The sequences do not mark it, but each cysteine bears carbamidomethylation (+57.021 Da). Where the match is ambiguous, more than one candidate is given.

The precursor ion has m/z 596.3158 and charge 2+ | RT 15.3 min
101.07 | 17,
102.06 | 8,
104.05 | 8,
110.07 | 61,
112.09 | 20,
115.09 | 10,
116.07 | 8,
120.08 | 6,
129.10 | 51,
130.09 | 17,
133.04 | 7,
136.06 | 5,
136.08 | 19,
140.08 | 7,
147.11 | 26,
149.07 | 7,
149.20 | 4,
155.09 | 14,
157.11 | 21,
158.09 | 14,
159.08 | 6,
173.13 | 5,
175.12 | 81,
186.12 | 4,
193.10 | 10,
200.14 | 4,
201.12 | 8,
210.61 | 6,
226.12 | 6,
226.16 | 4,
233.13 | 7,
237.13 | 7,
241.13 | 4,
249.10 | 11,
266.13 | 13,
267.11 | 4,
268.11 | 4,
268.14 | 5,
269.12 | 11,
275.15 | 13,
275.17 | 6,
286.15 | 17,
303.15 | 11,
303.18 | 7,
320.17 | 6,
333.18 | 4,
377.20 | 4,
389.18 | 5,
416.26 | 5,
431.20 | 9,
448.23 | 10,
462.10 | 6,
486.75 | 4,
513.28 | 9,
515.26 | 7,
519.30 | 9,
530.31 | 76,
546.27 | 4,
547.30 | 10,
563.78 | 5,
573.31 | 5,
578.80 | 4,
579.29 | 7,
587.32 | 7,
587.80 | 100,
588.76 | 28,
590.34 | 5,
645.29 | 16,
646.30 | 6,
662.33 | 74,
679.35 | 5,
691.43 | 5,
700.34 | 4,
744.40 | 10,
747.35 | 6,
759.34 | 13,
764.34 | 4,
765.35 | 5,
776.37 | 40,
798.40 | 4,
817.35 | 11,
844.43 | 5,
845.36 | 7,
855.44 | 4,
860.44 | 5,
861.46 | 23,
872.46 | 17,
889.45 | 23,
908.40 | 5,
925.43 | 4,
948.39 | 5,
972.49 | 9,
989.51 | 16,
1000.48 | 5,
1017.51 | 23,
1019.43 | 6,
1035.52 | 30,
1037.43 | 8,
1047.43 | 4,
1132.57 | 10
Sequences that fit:
- RYQVDNLQR	0.99
Modified residues: none
Protein: Major antigen-like (LOC116302485, A0A6P8ILG1)
Neutral mass: 1190.617 Da
Residues the ladder does not order: none
Annotation: 175.12: y1; 303.18: y2; 416.26: y3; 530.31: y4; 744.40: y6; 872.46: y7; 1035.52: y8; 320.17: b2; 448.23: b3; 547.30: b4; 662.33: b5; 776.37: b6; 889.45: b7; 1017.51: b8; 157.11: y1-H2O; 158.09: y1-NH3; 286.15: y2-NH3; 513.28: y4-NH3; 855.44: y7-NH3; 303.15: b2-NH3; 431.20: b3-NH3; 759.34: b6-NH3; 1000.48: b8-NH3; 519.30: a4; 861.46: a7; 989.51: a8; 587.80: precursor-NH3++; 101.07: immonium Q; 112.09: immonium R-NH3; 136.08: immonium Y

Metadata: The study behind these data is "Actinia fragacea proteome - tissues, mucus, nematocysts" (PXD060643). Origin (species): Actinia fragacea. Experimental condition: extract: SDT buffer protein extract, trypsin digest. The peptides come from proteins digested with trypsin. Peptides were fragmented with HCD and the spectra were recorded on Q Exactive HF.